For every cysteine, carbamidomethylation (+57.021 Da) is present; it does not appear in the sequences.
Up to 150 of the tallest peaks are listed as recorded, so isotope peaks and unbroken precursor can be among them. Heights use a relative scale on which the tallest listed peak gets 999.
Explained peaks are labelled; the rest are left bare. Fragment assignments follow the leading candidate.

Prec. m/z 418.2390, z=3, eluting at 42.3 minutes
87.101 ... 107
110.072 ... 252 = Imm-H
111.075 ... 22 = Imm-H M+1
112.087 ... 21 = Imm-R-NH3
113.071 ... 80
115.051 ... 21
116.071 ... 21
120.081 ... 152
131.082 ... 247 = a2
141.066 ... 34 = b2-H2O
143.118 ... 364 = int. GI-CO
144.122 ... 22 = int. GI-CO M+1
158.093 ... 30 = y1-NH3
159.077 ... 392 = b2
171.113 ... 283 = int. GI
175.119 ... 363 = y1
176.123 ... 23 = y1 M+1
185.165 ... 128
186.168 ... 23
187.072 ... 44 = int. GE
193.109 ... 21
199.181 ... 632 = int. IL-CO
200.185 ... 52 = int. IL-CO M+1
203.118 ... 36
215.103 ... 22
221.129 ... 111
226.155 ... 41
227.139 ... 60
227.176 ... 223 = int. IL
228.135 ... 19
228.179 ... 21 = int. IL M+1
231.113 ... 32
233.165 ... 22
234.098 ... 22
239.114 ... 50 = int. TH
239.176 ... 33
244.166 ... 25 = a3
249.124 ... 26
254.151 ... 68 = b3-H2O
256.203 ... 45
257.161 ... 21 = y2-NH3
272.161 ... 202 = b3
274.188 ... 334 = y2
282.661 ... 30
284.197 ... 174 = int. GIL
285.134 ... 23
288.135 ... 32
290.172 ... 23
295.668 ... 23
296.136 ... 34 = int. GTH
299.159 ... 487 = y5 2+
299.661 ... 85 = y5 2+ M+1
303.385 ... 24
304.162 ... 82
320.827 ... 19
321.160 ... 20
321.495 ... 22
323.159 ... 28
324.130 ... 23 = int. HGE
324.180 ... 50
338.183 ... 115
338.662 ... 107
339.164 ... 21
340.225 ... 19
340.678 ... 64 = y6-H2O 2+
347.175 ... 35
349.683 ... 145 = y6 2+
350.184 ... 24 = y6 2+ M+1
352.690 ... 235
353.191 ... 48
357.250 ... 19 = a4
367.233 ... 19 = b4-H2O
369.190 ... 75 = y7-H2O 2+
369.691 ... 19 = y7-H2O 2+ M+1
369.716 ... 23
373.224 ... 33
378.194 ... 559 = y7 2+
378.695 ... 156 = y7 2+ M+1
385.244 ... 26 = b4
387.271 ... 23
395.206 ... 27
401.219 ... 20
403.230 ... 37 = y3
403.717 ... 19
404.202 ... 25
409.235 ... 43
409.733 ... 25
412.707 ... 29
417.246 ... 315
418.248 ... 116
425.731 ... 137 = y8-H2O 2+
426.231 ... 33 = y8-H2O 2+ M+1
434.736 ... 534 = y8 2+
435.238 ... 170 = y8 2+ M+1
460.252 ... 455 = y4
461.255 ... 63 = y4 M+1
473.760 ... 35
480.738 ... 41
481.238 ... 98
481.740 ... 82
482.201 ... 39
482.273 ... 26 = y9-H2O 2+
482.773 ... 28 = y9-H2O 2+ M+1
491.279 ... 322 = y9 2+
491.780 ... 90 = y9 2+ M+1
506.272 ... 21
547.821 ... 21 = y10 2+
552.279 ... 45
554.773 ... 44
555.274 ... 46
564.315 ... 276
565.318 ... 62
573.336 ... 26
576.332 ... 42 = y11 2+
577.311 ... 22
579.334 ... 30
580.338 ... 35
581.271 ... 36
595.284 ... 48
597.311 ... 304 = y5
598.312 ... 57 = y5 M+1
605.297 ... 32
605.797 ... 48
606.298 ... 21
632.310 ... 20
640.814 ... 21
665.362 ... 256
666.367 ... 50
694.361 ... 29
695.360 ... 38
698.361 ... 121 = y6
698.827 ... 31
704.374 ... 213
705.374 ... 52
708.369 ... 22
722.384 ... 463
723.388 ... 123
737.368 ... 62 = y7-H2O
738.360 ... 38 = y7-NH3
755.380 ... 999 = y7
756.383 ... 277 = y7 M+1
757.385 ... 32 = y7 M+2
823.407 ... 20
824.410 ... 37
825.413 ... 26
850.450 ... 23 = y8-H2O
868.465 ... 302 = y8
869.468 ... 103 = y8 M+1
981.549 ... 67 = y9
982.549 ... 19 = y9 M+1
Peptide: TGILIGTHGEVR
Probability correct: 99%
Mass error: +1.3 ppm | Share of listed intensity explained: 66% | Bond coverage: 11 of 11

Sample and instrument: Biological source: Methanococcus maripaludis. The sample: strain: JJ (DSM 2067); genome: CP026606; material: cells; medium: McSe medium. The protease used was trypsin. Peptides were fragmented with HCD and the spectra were recorded on Q Exactive.